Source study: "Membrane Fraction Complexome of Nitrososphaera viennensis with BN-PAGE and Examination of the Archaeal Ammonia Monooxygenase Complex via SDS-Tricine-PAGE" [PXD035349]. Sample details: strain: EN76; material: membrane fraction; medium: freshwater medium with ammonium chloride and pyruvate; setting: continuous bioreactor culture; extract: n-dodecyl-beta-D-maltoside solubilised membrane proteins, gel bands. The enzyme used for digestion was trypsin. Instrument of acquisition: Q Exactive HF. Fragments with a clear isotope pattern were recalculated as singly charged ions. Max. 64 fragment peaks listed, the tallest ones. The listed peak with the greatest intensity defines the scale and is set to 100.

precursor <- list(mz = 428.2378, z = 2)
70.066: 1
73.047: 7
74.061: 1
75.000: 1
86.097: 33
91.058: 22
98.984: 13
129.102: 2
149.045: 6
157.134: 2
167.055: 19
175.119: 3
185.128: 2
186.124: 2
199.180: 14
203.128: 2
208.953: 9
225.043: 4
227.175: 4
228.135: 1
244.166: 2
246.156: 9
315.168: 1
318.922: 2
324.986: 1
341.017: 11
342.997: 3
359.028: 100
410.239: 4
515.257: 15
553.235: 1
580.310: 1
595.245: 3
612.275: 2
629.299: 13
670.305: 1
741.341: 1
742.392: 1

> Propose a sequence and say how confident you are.
IINPGDAR
Conf.: 99%

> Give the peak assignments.
86.097 is immonium L/I; 515.257 is y5; 199.180 is a2; 629.299 is y6; 246.156 is y2; 227.175 is b2; 175.119 is y1; 612.275 is y6-NH3; 70.066 is immonium P

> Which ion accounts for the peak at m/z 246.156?
m/z 246.156 is identified as y2, representing the last 2 residues (AR), charge 1+.

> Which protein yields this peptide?
Uncharacterized protein (NVIE_028900, A0A060HUR1), residues 290 to 297.